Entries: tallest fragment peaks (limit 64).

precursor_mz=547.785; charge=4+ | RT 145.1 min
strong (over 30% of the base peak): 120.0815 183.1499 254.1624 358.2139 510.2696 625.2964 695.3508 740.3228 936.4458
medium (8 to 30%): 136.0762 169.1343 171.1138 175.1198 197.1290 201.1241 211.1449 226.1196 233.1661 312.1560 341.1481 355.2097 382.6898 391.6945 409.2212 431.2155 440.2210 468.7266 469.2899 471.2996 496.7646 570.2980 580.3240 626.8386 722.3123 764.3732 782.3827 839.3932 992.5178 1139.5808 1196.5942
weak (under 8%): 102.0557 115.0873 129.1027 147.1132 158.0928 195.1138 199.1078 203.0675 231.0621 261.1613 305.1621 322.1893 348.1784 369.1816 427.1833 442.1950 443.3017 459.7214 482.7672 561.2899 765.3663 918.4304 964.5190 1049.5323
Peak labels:
- y1 +R, 175.1198
- y2 +F, 322.1893
- y3 +S, 409.2212
- y4 +T, 510.2696
- y5 +D, 625.2964
- y6 +D, 740.3228
- y7 +V, 839.3932
- y8 +P, 936.4458
- y8++, 468.7266
- y9 +L, 1049.5323
- y10 +F, 1196.5942
- b2 +RP, 254.1624
- b3 +T, 355.2097
- b5 +PQ, 580.3240
- b6 +D, 695.3508
- b6++, 348.1784
- b7 +S, 782.3827
- b7++, 391.6945
- b8++ +P, 440.2210
- b9 +I, 992.5178
- b9++, 496.7646
- b10 +F, 1139.5808
- b10++, 570.2980
- b11++ +L, 626.8386
- y1-NH3, 158.0928
- y2-NH3, 305.1621
- y6-H2O, 722.3123
- y8-H2O, 918.4304
- y8-H2O++, 459.7214
- b7-H2O, 764.3732
- b7-H2O++, 382.6898
- b8-H2O++, 431.2155
- b10-H2O++, 561.2899
- a9, 964.5190
- internal PV-CO, 169.1343
- internal PT-CO, 171.1138
- internal PI-CO, 183.1499
- internal PV, 197.1290
- internal PT, 199.1078
- internal DS, 203.0675
- internal PI, 211.1449
- internal PQ, 226.1196
- internal DD, 231.0621
- internal IF-CO, 233.1661
- internal IF, 261.1613
- internal PVD, 312.1560
- internal PQD, 341.1481
- internal PIF, 358.2139
- internal PVDD, 427.1833
- internal TPQD, 442.1950
- internal PIFL, 471.2996
- immonium F, 120.0815
Top candidate: RPTPQDSPIFLPVDDTSFR
Probability: 0.99
Mods: none | Matched intensity: 92% | Bond coverage: 16 of 18 | Taxon: Homo sapiens | Order not shown by the fragments: R1-P2, P4-Q5

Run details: The origin of the sample is Homo sapiens. Recorded for this sample: method: Q Exactive, LC-MS/MS. Proteins were proteolysed with trypsin. Fragmented by HCD.